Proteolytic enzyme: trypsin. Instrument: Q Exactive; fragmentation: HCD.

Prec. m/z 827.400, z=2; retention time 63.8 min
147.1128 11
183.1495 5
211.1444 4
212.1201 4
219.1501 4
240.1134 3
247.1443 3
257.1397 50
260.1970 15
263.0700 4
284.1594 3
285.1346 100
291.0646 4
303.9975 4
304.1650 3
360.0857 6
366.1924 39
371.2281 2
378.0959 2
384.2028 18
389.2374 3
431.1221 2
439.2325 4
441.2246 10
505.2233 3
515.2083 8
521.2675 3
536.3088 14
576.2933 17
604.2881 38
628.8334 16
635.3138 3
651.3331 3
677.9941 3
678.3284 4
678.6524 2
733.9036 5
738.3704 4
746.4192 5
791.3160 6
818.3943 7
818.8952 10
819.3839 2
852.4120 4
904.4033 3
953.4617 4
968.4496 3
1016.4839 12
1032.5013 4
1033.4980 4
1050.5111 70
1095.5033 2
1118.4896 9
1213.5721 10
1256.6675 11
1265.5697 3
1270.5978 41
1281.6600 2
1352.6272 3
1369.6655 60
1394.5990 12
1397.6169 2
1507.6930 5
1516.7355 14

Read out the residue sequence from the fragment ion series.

Charge 2+ and m/z 827.400 put the neutral mass of the precursor at 1652.785 Da.

y-ion ladder, read starting at the C-terminus, from H2O plus a proton (19.018):
y1 147.1128: +128.0950 = K
y2 260.1970: +113.0842 = L/I
y3 389.2374: +129.0404 = E
y4 536.3088: +147.0714 = F
y5 651.3331: +115.0243 = D
y6 738.3704: +87.0373 = S
y7 852.4120: +114.0416 = N
y8 953.4617: +101.0497 = T
y9 1050.5111: +97.0494 = P
y10 1213.5721: +163.0610 = Y
y11 1270.5978: +57.0257 = G
y12 1369.6655: +99.0677 = V
y13 1516.7355: +147.0700 = F
From the last y ion to the whole peptide (MH+): 137.06 = H

b ions in order from the N-terminus, measured from a proton (1.007):
b2 285.1346: +284.1273 = a mass that would fit F + H
b3 384.2028: +99.0682 = V
b4 441.2246: +57.0218 = G
b5 604.2881: +163.0635 = Y
b ion 1118.4896: +514.2015 = a gap, not read here
b ion 1265.5697: +147.0801 = F
b ion 1394.5990: +129.0293 = E
b ion 1507.6930: +113.0940 = L/I
Gap from the last b ion to MH+ - H2O: 128.09 = K

The peptide matched here is HFVGYPTNSDFELK; its mass is calculated as 1652.783 Da. The ladders do not distinguish L from I.

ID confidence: 0.99
Interpreted peaks: y1 (147.1128), int. FV-CO (219.1501), int. FV (247.1443), a2 (257.1397), y2 (260.1970), b2 (285.1346), int. FVG (304.1650), b3-H2O (366.1924), y3-H2O (371.2281), b3 (384.2028), y3 (389.2374), b4 (441.2246), int. PTNSD (515.2083), y4 (536.3088), a5 (576.2933), b5 (604.2881), y5 (651.3331), y6 (738.3704), parent-H2O++ (818.3943), parent-NH3++ (818.8952), y7 (852.4120), y8 (953.4617), y9-H2O (1032.5013), y9-H2O iso1 (1033.4980), y9 (1050.5111), b10 (1118.4896), y10 (1213.5721), b11 (1265.5697), y11 (1270.5978), y12-NH3 (1352.6272), y12 (1369.6655), b12 (1394.5990), b13 (1507.6930), y13 (1516.7355)